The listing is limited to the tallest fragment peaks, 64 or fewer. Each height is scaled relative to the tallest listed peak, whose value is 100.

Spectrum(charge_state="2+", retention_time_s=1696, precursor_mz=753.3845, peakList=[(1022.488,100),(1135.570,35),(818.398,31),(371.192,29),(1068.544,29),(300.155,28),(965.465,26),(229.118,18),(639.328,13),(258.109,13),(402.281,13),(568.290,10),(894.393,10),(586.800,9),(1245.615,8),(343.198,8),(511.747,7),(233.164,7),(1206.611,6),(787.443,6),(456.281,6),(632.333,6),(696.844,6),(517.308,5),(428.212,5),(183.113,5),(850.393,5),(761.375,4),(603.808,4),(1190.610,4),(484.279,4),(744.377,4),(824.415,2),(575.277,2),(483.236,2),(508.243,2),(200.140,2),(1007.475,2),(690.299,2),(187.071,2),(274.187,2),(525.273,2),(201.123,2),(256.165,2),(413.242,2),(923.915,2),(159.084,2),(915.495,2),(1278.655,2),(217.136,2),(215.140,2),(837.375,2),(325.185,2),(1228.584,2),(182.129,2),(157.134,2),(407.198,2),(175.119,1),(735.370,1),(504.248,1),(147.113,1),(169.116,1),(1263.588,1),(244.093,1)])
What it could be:
- LDAALGFGEDDVRK, 99%
Mods: none; Molecular formula: C65H104N18O23; Precursor error: +1.5 ppm; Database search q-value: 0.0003; Neutral mass: 1504.754 Da; Order not fixed by the main ion series: V12-R13
Labelled peaks: 147.113 (y1+), 402.281 (y3+), 517.308 (y4+), 632.333 (y5+), 761.375 (y6+), 818.398 (y7+), 965.465 (y8+), 483.236 (y8++), 1022.488 (y9+), 511.747 (y9++), 1135.570 (y10+), 568.290 (y10++), 1206.611 (y11+), 603.808 (y11++), 639.328 (y12++), 696.844 (y13++), 229.118 (b2+), 300.155 (b3+), 371.192 (b4+), 484.279 (b5+), 201.123 (a2+), 343.198 (a4+), 456.281 (a5+), 744.377 (precursor-H2O++), 187.071 (internal DA), 256.165 (internal AAL), 258.109 (internal DAA)

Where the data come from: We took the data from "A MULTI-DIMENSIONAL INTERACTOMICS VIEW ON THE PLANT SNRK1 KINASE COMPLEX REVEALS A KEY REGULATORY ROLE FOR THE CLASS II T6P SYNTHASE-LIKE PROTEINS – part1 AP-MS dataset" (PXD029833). Species: Arabidopsis thaliana. The proteins had been digested by trypsin.